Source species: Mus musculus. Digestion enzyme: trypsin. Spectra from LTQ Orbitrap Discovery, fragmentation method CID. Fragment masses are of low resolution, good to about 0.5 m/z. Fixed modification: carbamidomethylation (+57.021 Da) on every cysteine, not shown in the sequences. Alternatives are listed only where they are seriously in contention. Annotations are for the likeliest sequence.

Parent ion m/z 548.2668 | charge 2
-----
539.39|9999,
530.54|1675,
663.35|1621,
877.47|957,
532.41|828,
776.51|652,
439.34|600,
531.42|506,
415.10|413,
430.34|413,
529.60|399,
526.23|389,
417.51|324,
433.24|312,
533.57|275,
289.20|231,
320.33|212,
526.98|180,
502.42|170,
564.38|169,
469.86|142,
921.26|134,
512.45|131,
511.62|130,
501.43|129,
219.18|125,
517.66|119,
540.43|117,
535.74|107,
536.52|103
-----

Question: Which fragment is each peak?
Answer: y2 +NR 289.20 | y3 +Q 417.51 | y4 +D 532.41 | y5 +M 663.35 | y6 +I 776.51 | y7 +T 877.47 | y7++ 439.34 | b3 +AFT 320.33 | b4 +I 433.24 | b5 +M 564.38 | y7-H2O++ 430.34 | parent-H2O++ 539.39 | y4 M+1 533.57

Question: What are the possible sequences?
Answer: {"AFTIMDQNR": 0.99}

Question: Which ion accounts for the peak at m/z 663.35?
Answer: Identity of m/z 663.35: y5 - the last 5 residues (MDQNR), charge 1+.